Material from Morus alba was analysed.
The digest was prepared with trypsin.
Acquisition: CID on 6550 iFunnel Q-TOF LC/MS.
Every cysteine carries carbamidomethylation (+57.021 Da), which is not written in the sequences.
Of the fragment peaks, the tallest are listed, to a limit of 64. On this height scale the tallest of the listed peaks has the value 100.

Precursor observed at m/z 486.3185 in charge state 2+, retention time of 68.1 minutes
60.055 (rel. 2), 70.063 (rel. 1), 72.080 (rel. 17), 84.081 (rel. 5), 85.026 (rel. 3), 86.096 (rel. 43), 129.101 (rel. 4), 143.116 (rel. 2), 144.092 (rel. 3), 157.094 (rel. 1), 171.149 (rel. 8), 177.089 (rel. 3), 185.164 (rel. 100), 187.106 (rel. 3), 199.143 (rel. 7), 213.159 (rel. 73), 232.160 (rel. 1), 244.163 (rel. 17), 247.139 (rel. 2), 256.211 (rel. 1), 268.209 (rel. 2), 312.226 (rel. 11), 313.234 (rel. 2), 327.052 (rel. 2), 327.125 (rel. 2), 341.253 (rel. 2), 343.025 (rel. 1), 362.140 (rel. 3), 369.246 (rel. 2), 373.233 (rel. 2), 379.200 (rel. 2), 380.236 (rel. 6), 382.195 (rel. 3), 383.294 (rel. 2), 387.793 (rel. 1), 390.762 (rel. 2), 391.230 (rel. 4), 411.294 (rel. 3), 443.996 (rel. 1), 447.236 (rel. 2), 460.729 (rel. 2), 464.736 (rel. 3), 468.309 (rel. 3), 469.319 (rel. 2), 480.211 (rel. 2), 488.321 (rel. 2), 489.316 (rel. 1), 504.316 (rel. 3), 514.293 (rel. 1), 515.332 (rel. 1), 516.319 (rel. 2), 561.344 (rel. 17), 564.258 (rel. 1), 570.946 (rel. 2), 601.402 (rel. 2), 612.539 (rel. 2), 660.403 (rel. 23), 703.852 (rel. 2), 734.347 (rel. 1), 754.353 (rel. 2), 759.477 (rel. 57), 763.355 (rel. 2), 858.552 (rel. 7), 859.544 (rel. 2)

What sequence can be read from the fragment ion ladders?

Precursor m/z 486.3185, charge 2+, neutral mass 970.622 Da.

y ladder, starting at 19.018 for water plus a proton, read from the C-terminus:
y2 244.163: +225.145 = a gap consistent with K + P
y3 391.230: +147.067 = F
y4 504.316: +113.086 = L/I
y5 561.344: +57.028 = G
y6 660.403: +99.059 = V
y7 759.477: +99.074 = V
y8 858.552: +99.075 = V
How far from the last y ion to MH+? 113.08 = L/I

b fragments, read from the N-terminus, starting with one proton (1.007):
b2 213.159: +212.152 = a gap consistent with L/I + V
b3 312.226: +99.067 = V
b4 411.294: +99.068 = V
b5 468.309: +57.015 = G

So far the sequence reads LVVVGLF[225.145], with masses in place of the unread parts. Mass does not tell L from I, so L stands for either.

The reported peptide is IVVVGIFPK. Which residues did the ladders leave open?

The gap of 225.145 is PK, calculated 225.148.
Total: 970.622 Da calculated, 970.622 Da from the precursor.

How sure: 99%
Peak identities: 70.063 is imm. P | 72.080 is imm. V | 84.081 is imm. K-NH3 | 86.096 is imm. L/I | 129.101 is y(1)-H2O | 171.149 is int VV-CO | 185.164 is a(2) | 199.143 is int VV | 213.159 is b(2) | 244.163 is y(2) | 312.226 is b(3) | 369.246 is int VVGI | 380.236 is y(7)(2+) | 391.230 is y(3) | 411.294 is b(4) | 468.309 is b(5) | 504.316 is y(4) | 561.344 is y(5) | 660.403 is y(6) | 759.477 is y(7) | 858.552 is y(8)